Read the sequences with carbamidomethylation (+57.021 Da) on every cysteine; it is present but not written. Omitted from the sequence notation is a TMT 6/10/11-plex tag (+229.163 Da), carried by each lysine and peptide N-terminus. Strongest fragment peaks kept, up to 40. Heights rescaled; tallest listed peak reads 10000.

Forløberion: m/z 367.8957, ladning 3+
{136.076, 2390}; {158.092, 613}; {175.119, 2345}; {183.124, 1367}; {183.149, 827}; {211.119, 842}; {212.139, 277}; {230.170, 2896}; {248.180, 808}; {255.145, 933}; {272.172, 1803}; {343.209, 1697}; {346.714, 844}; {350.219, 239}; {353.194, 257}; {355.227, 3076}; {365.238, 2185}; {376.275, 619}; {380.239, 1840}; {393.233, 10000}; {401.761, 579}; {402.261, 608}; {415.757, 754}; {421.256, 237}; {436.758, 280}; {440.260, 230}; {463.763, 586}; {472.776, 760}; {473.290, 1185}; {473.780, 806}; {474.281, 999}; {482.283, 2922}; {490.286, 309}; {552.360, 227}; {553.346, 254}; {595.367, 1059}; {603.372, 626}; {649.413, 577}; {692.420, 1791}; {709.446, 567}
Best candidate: YPIRAPR
How sure: 0.99
PTMs: only the fixed ones
Theoretical neutral mass: 1100.6658 Da
Precursor mass error: -0.4 ppm
Matched intensity: 75%
Source protein: Versican core protein (VCAN, P13611)
Order taken from the database: none
Assigned peaks:
136.076	Y immonium
158.092	y1-NH3
175.119	y1
230.170	cleaved tag
255.145	y2-NH3
272.172	y2
343.209	y3
346.714	y6-NH3²⁺
355.227	y6²⁺
365.238	a1
380.239	b4²⁺
393.233	b1
415.757	b5²⁺
482.283	y4-NH3
490.286	b2
595.367	y5-NH3
603.372	b3
692.420	y6-NH3
709.446	y6

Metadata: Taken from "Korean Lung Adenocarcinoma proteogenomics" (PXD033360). Material from Homo sapiens was analysed. The enzyme used for digestion was trypsin. For these measurements the instrument was Q Exactive and fragmentation was done by HCD.